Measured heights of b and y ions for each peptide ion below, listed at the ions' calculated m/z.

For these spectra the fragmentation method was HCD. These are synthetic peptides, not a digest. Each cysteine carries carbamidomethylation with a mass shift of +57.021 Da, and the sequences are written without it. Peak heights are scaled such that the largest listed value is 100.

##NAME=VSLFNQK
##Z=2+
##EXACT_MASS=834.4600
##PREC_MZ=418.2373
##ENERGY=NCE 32
#Peak m/z  rel. int.  assignment
147.113  6  y1
187.108  33  b2
275.171  23  y2
325.187  3  y5++
389.214  52  y3
536.283  73  y4
649.367  53  y5
736.399  100  y6

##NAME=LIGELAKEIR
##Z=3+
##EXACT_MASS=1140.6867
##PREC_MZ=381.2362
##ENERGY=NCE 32
#Peak m/z  rel. int.  assignment
175.119  17  y1
227.175  3  b2
273.174  7  y4++
288.203  48  y2
308.692  9  y5++
365.235  29  y6++
413.239  1  b4
417.246  30  y3
429.756  6  y7++
458.267  56  y8++
514.809  13  y9++
545.341  58  y4
616.378  100  y5
729.462  48  y6
858.504  8  y7
915.526  28  y8

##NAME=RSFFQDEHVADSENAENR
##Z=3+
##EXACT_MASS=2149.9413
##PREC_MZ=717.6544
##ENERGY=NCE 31
#Peak m/z  rel. int.  assignment
175.119  5  y1
289.162  12  y2
391.209  2  b3
418.204  2  y3
489.242  3  y4
524.236  100  b8++
538.277  4  b4
573.770  23  b9++
603.284  12  y5
609.289  13  b10++
621.279  9  y11++
666.336  5  b5
666.802  17  b11++
685.800  9  y12++
710.318  3  b12++
732.327  6  y6
774.839  4  b13++
781.363  42  b6
819.359  31  y7
831.861  3  b14++
867.379  3  b15++
910.405  59  b7
931.901  2  b16++
934.386  30  y8
997.927  1  y17++
1005.423  82  y9
1047.464  12  b8
1104.492  26  y10
1241.551  1  y11

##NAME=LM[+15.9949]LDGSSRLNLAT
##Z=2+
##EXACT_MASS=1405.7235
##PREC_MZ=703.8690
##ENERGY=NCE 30
#Peak m/z  rel. int.  assignment
120.066  10  y1
191.103  10  y2
261.127  100  b2
374.211  14  b3
438.716  4  b8++
489.238  9  b4
495.258  6  b9++
552.279  59  b10++
608.821  22  b11++
644.340  6  b12++
687.415  1  y6
774.447  7  y7
861.479  7  y8
876.424  9  b8
918.500  46  y9
989.508  4  b9
1033.527  48  y10
1103.551  16  b10
1146.611  99  y11
1216.635  6  b11
1287.673  1  b12
1293.647  3  y12

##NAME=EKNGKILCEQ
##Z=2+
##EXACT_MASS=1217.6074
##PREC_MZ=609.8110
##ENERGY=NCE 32
#Peak m/z  rel. int.  assignment
147.076  100  y1
258.145  12  b2
276.119  22  y2
372.188  14  b3
429.209  4  b4
436.150  52  y3
472.255  5  b8++
536.776  14  b9++
545.290  21  y9++
549.234  16  y4
557.304  11  b5
662.318  7  y5
670.388  13  b6
783.472  17  b7
790.413  9  y6
847.434  35  y7
943.503  23  b8
961.477  72  y8
1072.546  18  b9
1089.572  5  y9

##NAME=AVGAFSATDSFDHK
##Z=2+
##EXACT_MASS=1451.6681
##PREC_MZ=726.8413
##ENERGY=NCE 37
#Peak m/z  rel. int.  assignment
147.113  10  y1
171.113  44  b2
228.134  100  b3
284.172  68  y2
299.171  17  b4
399.199  17  y3
425.190  3  y7++
460.709  2  y8++
504.225  3  y9++
546.267  9  y4
577.759  1  y10++
633.299  28  y5
748.326  12  y6
849.374  17  y7
920.411  17  y8
1007.443  30  y9
1154.511  15  y10
1225.548  2  y11
1282.570  10  y12

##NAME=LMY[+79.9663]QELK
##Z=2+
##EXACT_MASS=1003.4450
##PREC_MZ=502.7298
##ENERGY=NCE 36
#Peak m/z  rel. int.  assignment
147.113  82  y1
245.132  14  b2
260.197  59  y2
389.239  19  y3
446.188  9  y6++
488.161  16  b3
517.298  17  y4
616.220  8  b4
745.263  10  b5
760.328  99  y5
891.368  100  y6

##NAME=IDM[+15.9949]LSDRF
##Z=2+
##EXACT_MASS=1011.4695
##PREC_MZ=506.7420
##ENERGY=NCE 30
#Peak m/z  rel. int.  assignment
166.086  100  y1
229.118  30  b2
322.187  14  y2
376.154  38  b3
392.687  22  y6++
437.214  7  y3
450.200  16  y7++
489.238  6  b4
524.246  74  y4
637.330  62  y5
784.366  49  y6
847.398  12  b7
899.393  81  y7

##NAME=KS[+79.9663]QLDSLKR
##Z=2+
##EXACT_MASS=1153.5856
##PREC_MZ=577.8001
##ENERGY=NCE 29
#Peak m/z  rel. int.  assignment
175.119  78  y1
296.101  12  b2
303.214  8  y2
416.298  12  y3
503.330  62  y4
513.753  8  y8++
618.357  38  y5
652.270  12  b5
731.441  30  y6
859.500  100  y7
1026.498  20  y8

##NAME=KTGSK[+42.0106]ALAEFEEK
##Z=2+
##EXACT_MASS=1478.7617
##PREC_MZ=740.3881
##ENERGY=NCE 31
#Peak m/z  rel. int.  assignment
147.113  56  y1
230.150  20  b2
276.155  85  y2
287.171  8  b3
374.203  5  b4
400.237  6  b8++
405.198  23  y3
464.759  11  b9++
538.293  2  b10++
544.309  20  b5
552.266  77  y4
553.790  6  y9++
602.814  3  b11++
615.346  27  b6
667.335  11  b12++
676.341  15  y12++
681.309  44  y5
728.430  44  b7
752.346  83  y6
799.467  36  b8
865.430  61  y7
928.510  73  b9
936.467  79  y8
1075.578  38  b10
1106.573  26  y9
1193.605  20  y10
1204.621  62  b11
1250.626  94  y11
1333.663  55  b12
1351.674  100  y12

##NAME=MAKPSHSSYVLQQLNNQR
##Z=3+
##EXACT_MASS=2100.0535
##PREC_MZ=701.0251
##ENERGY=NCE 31
#Peak m/z  rel. int.  assignment
175.119  23  y1
203.085  16  b2
413.697  22  b8++
495.229  47  b9++
531.263  100  y4
544.763  33  b10++
601.305  31  b11++
644.347  88  y5
665.335  23  b12++
772.406  96  y6
885.948  10  y15++
900.465  99  y7
989.451  11  b9
1013.549  54  y8
1088.519  43  b10
1112.617  12  y9
1201.603  24  b11
1329.662  12  b12

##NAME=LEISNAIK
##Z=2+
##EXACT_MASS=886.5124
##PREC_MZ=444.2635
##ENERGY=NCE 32
#Peak m/z  rel. int.  assignment
147.113  11  y1
243.134  55  b2
260.197  16  y2
331.234  9  y3
445.277  9  y4
532.309  45  y5
645.393  100  y6
774.436  45  y7

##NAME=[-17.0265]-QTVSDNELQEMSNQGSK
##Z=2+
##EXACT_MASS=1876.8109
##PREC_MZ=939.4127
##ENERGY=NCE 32
#Peak m/z  rel. int.  assignment
147.113  12  y1
234.145  11  y2
291.166  46  y3
312.155  19  b3
399.187  20  b4
419.225  22  y4
514.214  22  b5
533.268  27  y5
620.300  70  y6
628.257  15  b6
751.340  62  y7
757.300  100  b7
870.384  8  b8
880.383  73  y8
1008.441  53  y9
1121.526  50  y10
1127.485  12  b10
1250.568  12  y11
1364.611  11  y12